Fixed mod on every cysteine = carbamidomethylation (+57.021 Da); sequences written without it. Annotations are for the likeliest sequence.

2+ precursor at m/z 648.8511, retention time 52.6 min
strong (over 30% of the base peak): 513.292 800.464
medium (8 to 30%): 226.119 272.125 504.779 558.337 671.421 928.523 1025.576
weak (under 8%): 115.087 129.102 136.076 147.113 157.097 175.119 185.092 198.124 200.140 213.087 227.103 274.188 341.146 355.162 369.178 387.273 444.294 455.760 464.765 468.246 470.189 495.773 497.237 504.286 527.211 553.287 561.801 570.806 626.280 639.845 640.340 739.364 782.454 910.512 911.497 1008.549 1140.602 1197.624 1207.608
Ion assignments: y1 = 175.119, y2 = 274.188, y3 = 387.273, y4 = 444.294, y5 = 558.337, y6 = 671.421, y7 = 800.464, y8 = 928.523, y8 2+ = 464.765, y9 = 1025.576, y9 2+ = 513.292, y10 = 1140.602, y10 2+ = 570.806, y11 = 1197.624, b2 = 157.097, b3 = 272.125, b4 = 369.178, b5 = 497.237, b6 = 626.280, b7 = 739.364, y7-H2O = 782.454, y8-H2O = 910.512, y8-NH3 = 911.497, y8-H2O 2+ = 455.760, y9-NH3 = 1008.549, y9-H2O 2+ = 504.286, y9-NH3 2+ = 504.779, y10-H2O 2+ = 561.801, a2 = 129.102, p-H2O 2+ = 639.845, p-NH3 2+ = 640.340, internal DP-CO = 185.092, internal PQ-CO = 198.124, internal DP = 213.087, internal PQ = 226.119, internal DPQ = 341.146, internal PQE = 355.162, internal PQEL = 468.246, internal DPQE = 470.189
Peptide: VGDPQELNGIVR [99%]
Modified residues: none
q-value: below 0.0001
Precursor neutral mass: 1295.688 Da
Order not shown by the fragments: none

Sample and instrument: The sample was obtained from Cricetulus griseus. Recorded for this sample: strain: CHO-K1GS (non-antibody producing); material: cell pellet; medium: CD FortiCHO with 4 mM L-glutamine; treatment: cycloheximide before harvest; dose: 100 µg/ml for 5 min; time: 96 h (exponential phase). The protease here was trypsin. Fragmentation: HCD; instrument: Orbitrap Eclipse.